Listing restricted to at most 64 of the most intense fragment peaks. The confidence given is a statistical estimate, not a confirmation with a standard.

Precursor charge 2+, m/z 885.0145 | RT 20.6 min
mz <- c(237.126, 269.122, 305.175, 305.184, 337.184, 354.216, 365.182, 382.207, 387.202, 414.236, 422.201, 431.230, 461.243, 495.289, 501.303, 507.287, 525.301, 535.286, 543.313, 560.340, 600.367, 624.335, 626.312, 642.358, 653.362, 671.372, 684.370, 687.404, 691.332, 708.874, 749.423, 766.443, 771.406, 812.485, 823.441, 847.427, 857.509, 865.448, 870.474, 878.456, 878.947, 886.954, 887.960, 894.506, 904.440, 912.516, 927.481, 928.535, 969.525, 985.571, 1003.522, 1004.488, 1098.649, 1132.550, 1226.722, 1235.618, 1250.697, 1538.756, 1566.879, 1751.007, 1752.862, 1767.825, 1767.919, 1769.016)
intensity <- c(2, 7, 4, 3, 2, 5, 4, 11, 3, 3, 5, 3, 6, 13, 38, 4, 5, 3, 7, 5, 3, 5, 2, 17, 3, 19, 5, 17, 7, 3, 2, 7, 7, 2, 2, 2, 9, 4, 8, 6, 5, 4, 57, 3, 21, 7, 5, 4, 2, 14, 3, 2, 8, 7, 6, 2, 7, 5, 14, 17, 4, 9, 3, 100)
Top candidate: VGTTALQLGAGLSVPVGTK [high]
Calculated monoisotopic mass: 1768.0094 Da
Intensity explained: 46%
Bond coverage: 10 of 18
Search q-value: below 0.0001
Annotated peaks: 305.18 [y3]; 414.24 [internal-TALQ]; 501.30 [y5]; 525.30 [b6-H2O]; 543.31 [b6]; 600.37 [y6]; 653.36 [b7-H2O]; 671.37 [b7]; 687.40 [y7]; 766.44 [b8-H2O]; 857.51 [y9]; 894.51 [b10-H2O]; 912.52 [b10]; 928.54 [y10]; 969.53 [b11]; 985.57 [y11]; 1098.65 [y12]; 1226.72 [y13]; 1250.70 [b14-H2O]; 1769.02 [precursor]

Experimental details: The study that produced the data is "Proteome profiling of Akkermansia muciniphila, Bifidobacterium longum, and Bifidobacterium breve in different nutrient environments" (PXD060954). This one is from Akkermansia muciniphila ATCC BAA-835. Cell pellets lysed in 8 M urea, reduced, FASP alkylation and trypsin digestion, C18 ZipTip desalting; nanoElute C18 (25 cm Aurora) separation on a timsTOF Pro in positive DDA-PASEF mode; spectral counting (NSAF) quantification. Recorded for this sample: strain: ATCC BAA-835; treatment: monoculture; medium: BHI base medium; material: cell pellet; time: 24 h. Enzyme: trypsin. Spectrometer: timsTOF Pro.